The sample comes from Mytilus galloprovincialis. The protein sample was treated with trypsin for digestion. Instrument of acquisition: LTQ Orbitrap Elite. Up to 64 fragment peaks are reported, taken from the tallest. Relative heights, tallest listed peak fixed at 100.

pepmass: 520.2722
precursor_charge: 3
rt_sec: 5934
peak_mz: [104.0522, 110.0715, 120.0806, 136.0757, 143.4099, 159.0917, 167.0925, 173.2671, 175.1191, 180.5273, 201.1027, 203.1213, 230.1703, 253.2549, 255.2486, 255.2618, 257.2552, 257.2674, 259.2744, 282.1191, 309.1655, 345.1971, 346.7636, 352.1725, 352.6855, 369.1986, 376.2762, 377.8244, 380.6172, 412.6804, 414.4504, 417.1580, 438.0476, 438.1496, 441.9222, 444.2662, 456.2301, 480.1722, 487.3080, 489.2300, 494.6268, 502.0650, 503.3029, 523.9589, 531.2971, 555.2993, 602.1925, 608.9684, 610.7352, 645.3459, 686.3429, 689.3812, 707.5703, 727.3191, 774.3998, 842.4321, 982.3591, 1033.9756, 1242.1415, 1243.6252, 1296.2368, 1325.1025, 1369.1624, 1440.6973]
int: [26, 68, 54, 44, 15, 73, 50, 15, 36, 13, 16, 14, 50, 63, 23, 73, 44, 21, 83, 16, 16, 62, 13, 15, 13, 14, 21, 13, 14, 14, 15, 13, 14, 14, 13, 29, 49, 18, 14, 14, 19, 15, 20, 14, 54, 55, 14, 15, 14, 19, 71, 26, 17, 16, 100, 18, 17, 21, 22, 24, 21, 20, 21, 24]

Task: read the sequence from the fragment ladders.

Precursor record: m/z 520.2722 | charge 3+ | neutral mass 1557.795 Da.

y ladder, starting at 19.018 for water plus a proton, read from the C-terminus:
y1 175.1191: +156.1013 = R
y2 369.1986: +194.0795 = H(+57.02)
y3 456.2301: +87.0315 = S
y4 555.2993: +99.0692 = V
y5 686.3429: +131.0436 = M
y 842.4321: +156.0892 = tentatively R, or G + V, order unknown
MH+ - last y ion: 716.37 = residues not identified by this step

b ions: N-terminus first, starting mass one proton (1.007):
b1 345.1971: +344.1898 = D with the terminal +229.16
b2 444.2662: +99.0691 = V
b3 531.2971: +87.0309 = S
b5 774.3998: +243.1027 = tentatively D + Q, or E + N, or G + W, order unknown

From b 531.2971, y 842.4321 and the neutral mass: 186.08 = W
From b 774.3998, y 842.4321 and the neutral mass: 57.02 = G
From b 774.3998, y 686.3429 and the neutral mass: 99.07 = V

Matched peptide: [+229.1629]-DVSWGVMVSH[+57.0215]R. Calculated mass: 1557.792 Da.

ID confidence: probable, 90%
Peak labels: 175.12 (y1); 369.20 (y2); 456.23 (y3); 555.30 (y4); 686.34 (y5); 842.43 (y7); 345.20 (b1); 444.27 (b2); 531.30 (b3); 774.40 (b5); 352.17 (y2-NH3); 503.30 (a3); 104.05 (immonium M); 110.07 (immonium H); 159.09 (immonium W); 230.17 (intact tag)